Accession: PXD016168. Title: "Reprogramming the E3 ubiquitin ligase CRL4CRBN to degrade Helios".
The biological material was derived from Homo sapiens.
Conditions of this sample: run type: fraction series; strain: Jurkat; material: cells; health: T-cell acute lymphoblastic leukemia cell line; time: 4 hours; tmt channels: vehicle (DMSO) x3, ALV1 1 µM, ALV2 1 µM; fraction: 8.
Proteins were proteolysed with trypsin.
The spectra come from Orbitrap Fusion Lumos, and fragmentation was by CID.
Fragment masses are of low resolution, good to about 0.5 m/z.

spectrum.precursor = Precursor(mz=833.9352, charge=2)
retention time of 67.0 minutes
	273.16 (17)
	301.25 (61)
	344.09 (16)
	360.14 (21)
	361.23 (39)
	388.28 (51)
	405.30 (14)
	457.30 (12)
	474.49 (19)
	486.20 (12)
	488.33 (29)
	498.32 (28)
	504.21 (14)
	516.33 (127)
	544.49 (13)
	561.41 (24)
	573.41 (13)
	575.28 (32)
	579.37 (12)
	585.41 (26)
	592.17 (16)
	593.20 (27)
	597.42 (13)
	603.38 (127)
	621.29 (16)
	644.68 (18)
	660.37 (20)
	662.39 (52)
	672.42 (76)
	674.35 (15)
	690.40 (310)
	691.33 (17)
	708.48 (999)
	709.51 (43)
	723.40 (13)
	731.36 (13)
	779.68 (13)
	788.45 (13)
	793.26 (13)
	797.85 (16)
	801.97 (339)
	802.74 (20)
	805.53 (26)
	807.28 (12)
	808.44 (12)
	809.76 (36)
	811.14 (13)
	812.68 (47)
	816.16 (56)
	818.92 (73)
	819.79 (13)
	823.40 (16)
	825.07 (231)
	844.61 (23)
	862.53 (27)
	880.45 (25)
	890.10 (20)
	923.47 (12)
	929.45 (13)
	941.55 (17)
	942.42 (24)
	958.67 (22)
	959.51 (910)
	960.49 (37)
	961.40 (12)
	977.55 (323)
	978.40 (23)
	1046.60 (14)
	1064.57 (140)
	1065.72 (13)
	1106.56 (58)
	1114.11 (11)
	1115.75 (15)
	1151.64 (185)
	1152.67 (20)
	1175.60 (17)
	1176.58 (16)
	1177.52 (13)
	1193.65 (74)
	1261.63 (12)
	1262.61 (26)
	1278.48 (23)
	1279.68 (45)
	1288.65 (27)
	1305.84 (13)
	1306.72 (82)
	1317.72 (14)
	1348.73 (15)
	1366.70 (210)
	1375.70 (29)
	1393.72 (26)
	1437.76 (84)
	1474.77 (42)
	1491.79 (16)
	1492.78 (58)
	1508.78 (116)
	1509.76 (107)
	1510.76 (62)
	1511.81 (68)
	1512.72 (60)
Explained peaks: 301.25 b1+, 361.23 y3+, 388.28 b2+, 488.33 a3+, 498.32 b3-H2O+, 516.33 b3+, 561.41 y5+, 575.28 a4+, 585.41 b4-H2O+, 603.38 b4+, 662.39 a5+, 672.42 b5-H2O+, 690.40 b5+, 691.33 b5+ isotope, 708.48 y6+, 709.51 y6+ isotope, 805.53 y7-H2O+, 825.07 prec-H2O++, 844.61 b7+, 862.53 y8-H2O+, 880.45 y8+, 942.42 b8-NH3+, 959.51 b8+, 977.55 y9+, 978.40 y9+ isotope, 1064.57 y10+, 1065.72 y10+ isotope, 1106.56 b9+, 1151.64 y11+, 1152.67 y11+ isotope, 1193.65 b10+, 1262.61 y12-NH3+, 1279.68 y12+, 1288.65 b11-H2O+, 1306.72 b11+, 1366.70 y13+, 1375.70 b12-H2O+, 1393.72 b12+, 1474.77 b13-H2O+, 1492.78 b13+
Putative peptide: [+229.1629]-ASQSSPGDFSISVR (99%)
Modifications: a TMT 6/10/11-plex tag on the N-terminus
Molecular formula: C68[13C]4H116N19[15N]O25
Share of listed intensity explained: 72%
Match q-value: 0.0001
Organism: Homo sapiens
Measured neutral mass: 1665.856 Da
Residues the ladder does not order: none